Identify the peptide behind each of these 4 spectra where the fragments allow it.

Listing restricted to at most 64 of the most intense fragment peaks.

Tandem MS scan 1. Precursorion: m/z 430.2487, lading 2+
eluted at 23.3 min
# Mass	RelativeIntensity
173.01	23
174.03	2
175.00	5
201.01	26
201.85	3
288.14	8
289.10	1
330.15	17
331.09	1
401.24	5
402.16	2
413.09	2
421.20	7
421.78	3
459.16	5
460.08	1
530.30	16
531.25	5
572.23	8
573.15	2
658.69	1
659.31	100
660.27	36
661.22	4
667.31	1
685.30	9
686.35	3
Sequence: ISLEELR, probability 0.55
Assignments: 173.01 a2; 175.00 y1; 201.01 b2; 288.14 y2; 330.15 y5++; 421.20 precursor-H2O++; 572.23 b5; 573.15 b5 isotope; 659.31 y5; 660.27 y5 isotope; 667.31 b6-H2O; 685.30 b6; 686.35 b6 isotope

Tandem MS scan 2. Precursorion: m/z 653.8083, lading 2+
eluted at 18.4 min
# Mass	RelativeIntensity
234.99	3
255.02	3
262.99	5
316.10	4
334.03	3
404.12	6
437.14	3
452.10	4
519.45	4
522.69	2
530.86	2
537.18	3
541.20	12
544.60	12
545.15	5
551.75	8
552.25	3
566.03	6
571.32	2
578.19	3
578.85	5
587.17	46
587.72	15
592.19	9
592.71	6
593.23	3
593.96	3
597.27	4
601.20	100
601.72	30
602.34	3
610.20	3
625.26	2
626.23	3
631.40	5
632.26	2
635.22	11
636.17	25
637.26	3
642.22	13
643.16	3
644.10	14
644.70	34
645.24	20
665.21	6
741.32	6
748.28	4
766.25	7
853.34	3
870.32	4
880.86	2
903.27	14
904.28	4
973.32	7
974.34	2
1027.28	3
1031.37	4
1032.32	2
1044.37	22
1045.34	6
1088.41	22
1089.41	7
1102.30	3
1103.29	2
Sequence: VYACEVTHQGLS, probability 0.99
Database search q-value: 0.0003
Cleavage: one end was not made by the enzyme
Order not fixed by the main ion series: V1-Y2
Assignments: 234.99 a2; 262.99 b2; 316.10 b3-H2O; 334.03 b3; 404.12 y4; 437.14 b4; 522.69 y10++; 541.20 y5; 544.60 b10++; 592.19 b11-H2O++; 601.20 b11++; 625.26 y6-NH3; 642.22 y6; 643.16 y6 isotope; 644.70 precursor-H2O++; 665.21 b6; 741.32 y7; 748.28 b7-H2O; 766.25 b7; 853.34 y8-NH3; 870.32 y8; 903.27 b8; 904.28 b8 isotope; 973.32 y9; 974.34 y9 isotope; 1031.37 b9; 1032.32 b9 isotope; 1044.37 y10; 1045.34 y10 isotope; 1088.41 b10; 1089.41 b10 isotope

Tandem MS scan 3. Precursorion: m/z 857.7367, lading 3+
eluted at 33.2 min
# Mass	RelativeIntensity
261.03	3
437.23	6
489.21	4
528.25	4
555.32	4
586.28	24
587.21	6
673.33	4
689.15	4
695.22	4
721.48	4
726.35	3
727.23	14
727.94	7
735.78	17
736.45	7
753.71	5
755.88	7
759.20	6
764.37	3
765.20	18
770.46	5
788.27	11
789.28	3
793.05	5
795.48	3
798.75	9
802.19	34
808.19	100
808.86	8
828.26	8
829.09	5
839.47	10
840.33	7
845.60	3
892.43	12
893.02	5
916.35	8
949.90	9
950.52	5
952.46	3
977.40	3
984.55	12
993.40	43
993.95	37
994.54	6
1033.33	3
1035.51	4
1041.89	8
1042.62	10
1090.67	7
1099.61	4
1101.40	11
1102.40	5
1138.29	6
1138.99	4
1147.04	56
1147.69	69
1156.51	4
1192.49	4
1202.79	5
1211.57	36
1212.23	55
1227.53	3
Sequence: GMADQDGLKPTIDKPSEDSPPLEM, probability 0.99
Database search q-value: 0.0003
Species: Homo sapiens
Cleavage: one end was not made by the enzyme
Order not fixed by the main ion series: G1-A3, D4-D6, G7-K9, P10-I12, D13-K14, P15-D18, P21-L22
Assignments: 261.03 y2-H2O; 489.21 y4; 586.28 y5; 587.21 y5 isotope; 673.33 y6; 735.78 b14++; 765.20 b22+++; 788.27 y7 or b8; 808.19 b23+++; 828.26 y15++ or b16++; 892.43 y16++ or b17++; 916.35 b9; 949.90 b18++; 977.40 y18++; 984.55 b19-H2O++; 993.40 b19++; 1041.89 b20++; 1101.40 y10; 1102.40 y10 isotope; 1147.04 b22++; 1156.51 y21++; 1211.57 b23++; 1227.53 b12

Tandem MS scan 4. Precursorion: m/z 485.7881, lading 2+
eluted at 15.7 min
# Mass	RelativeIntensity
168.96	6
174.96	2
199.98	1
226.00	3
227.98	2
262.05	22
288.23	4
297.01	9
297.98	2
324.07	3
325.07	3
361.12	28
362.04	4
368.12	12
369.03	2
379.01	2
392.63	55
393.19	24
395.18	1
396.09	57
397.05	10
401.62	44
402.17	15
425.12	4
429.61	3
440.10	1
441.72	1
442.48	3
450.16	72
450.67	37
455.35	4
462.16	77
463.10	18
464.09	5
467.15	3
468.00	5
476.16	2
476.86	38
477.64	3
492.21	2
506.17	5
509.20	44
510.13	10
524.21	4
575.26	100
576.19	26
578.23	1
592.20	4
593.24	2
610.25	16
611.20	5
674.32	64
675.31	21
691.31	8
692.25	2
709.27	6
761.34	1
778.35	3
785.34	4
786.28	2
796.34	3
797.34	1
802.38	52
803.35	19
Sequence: ALLNPVTSR, probability 0.55 or ALLNPTVSR, probability 0.05
Assignments for the first candidate: 262.05 y2; 450.16 y8++; 462.16 y4; 463.10 y4 isotope; 476.86 precursor-H2O++; 492.21 b5-NH3; 509.20 b5; 510.13 b5 isotope; 691.31 b7-H2O; 709.27 b7; 778.35 b8-H2O; 796.34 b8; 797.34 b8 isotope

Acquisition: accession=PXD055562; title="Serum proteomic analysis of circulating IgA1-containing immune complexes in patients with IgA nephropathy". organism=Homo sapiens. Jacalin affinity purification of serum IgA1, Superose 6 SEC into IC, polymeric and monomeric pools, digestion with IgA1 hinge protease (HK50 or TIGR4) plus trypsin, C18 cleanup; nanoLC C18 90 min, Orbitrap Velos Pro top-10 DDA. Proteins were proteolysed with trypsin. These spectra were measured on LTQ Orbitrap Velos. Fragments were measured at unit resolution, so match them within 0.5 m/z.